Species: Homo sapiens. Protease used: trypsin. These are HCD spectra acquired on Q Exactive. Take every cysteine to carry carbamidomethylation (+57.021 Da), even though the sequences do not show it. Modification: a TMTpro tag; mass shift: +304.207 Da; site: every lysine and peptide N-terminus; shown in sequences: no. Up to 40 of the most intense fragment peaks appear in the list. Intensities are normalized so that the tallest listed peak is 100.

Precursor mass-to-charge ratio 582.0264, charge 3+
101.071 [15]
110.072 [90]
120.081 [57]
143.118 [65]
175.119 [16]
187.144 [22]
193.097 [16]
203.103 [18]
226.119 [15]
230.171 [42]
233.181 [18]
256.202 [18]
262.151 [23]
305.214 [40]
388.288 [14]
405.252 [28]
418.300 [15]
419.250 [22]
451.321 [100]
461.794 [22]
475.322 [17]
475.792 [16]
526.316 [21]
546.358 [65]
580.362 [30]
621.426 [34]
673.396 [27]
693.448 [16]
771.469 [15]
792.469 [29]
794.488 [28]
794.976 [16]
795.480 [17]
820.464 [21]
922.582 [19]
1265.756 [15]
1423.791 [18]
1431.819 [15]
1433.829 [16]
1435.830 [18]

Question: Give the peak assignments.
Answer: y1 at 451.321, y2 at 580.362, y3 at 693.448, y4 at 794.488, b4++ at 419.250, b5++ at 475.792, b6++ at 526.316, y8-H2O at 1265.756, b3-NH3 at 673.396, b4-NH3 at 820.464, immonium Q at 101.071, immonium F at 120.081, intact tag at 305.214

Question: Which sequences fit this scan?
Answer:
- RQTFITLEK (0.99)